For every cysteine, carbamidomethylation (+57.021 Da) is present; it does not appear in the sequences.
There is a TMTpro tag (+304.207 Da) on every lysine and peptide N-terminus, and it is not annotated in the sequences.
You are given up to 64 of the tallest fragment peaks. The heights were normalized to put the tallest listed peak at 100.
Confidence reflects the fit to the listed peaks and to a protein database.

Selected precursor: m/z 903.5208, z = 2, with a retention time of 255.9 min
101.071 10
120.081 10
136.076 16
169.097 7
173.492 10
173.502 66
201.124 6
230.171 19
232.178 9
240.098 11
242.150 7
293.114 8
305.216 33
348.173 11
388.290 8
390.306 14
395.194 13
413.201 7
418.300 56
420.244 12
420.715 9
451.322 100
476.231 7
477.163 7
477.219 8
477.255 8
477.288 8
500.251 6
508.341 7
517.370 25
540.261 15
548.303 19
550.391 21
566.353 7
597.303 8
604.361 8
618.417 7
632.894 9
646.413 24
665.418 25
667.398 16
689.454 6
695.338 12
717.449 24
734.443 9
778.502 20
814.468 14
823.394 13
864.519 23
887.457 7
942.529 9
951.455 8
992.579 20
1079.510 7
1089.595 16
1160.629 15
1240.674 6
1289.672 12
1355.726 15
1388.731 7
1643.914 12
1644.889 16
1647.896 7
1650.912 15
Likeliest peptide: LVQ(deam)AFQFTDK [99%]
PTMs: deamidation on Q3; Elemental formula: C72[13C]14H134N14[15N]4O23; Calculated monoisotopic mass: 1805.0220 Da; Precursor error: +2.8 ppm; Matched intensity: 48%; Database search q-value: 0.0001; Protein's organism: Mus musculus; Observed mass: 1805.027 Da; Order not shown by the fragments: none
Peak labels:
- y1, 451.32
- y2, 566.35
- y3, 667.40
- y4, 814.47
- y5, 942.53
- y6, 1089.60
- y7, 1160.63
- y8, 1289.67
- y9, 1388.73
- b1, 418.30
- b2, 517.37
- b3, 646.41
- b4, 717.45
- b5, 864.52
- b6, 992.58
- b9, 1355.73
- a1, 390.31
- a3, 618.42
- a4, 689.45
- imm Q, 101.07
- imm F, 120.08
- tag ion, 305.22

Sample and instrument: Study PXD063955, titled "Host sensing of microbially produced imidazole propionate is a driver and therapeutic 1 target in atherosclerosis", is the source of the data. This sample is of Mus musculus origin. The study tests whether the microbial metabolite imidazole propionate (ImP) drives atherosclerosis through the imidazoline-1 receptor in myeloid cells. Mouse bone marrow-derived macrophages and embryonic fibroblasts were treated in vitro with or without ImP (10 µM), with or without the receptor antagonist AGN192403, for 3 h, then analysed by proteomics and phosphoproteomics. Protease for the digest: trypsin. Instrument: Orbitrap Fusion (fragmentation by HCD).